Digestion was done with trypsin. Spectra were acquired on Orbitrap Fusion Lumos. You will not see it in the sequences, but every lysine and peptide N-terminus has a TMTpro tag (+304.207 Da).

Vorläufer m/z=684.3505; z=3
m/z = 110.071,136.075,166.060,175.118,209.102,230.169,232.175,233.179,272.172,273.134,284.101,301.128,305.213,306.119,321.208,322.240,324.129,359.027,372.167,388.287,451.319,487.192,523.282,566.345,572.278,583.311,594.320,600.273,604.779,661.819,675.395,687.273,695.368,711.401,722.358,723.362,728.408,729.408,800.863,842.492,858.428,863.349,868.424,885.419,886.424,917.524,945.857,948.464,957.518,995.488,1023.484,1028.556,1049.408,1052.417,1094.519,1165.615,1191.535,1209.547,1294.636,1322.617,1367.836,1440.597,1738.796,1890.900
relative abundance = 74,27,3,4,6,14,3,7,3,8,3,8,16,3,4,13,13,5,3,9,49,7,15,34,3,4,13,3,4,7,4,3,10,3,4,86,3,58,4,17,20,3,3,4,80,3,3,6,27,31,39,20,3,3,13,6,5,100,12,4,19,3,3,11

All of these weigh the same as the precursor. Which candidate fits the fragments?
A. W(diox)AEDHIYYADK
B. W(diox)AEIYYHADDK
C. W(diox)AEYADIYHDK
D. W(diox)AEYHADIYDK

Candidate D.

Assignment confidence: 90%
Assigned peaks: Imm-H = 110.071, Imm-Y = 136.075, internal-HA = 209.102, internal-YH-CO = 273.134, internal-YH = 301.128, whole tag = 305.213, internal-HAD = 324.129, internal-YHA = 372.167, y1 = 451.319, internal-YHAD = 487.192, b1 = 523.282, y2 = 566.345, y7^2 = 583.311, b2 = 594.320, b8^2 = 661.819, a3 = 695.368, y3-H2O = 711.401, b3 = 723.362, y3 = 729.408, b10^2 = 800.863, y4 = 842.492, a4 = 858.428, b4 = 886.424, y5 = 957.518, a5 = 995.488, b5 = 1023.484, y6 = 1028.556, b6 = 1094.519, y7 = 1165.615, b7-H2O = 1191.535, b7 = 1209.547